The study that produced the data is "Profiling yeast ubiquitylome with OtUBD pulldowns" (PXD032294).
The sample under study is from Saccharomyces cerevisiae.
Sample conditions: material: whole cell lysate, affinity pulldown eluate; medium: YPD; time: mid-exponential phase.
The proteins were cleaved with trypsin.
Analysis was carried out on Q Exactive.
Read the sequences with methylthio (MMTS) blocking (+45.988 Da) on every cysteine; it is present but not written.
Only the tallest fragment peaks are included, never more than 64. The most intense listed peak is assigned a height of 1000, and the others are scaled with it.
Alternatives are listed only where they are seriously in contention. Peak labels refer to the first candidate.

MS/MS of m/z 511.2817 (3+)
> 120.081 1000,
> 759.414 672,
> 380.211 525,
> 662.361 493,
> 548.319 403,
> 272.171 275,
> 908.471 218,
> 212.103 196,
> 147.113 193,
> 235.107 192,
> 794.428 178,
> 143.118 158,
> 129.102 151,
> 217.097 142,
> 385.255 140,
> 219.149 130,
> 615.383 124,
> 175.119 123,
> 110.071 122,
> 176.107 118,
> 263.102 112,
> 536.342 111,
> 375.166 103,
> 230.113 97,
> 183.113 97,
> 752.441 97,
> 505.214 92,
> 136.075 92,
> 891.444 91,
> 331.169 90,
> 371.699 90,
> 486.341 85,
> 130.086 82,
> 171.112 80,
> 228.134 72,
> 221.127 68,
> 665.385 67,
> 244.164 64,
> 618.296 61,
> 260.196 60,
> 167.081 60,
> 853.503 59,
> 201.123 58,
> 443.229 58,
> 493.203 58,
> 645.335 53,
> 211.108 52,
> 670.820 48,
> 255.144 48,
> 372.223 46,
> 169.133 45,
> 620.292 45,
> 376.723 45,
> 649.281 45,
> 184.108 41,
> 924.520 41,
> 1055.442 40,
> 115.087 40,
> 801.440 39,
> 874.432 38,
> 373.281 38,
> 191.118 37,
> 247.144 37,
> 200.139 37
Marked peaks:
110.071 → imm. H
129.102 → y1-H2O
130.086 → y1-NH3
147.113 → y1
372.223 → y3
505.214 → b4
618.296 → b5
801.440 → y7
Best candidate: [-17.0265]-QHQQLLTSQLPQK (medium, 80%)
Observed mass: 1530.823 Da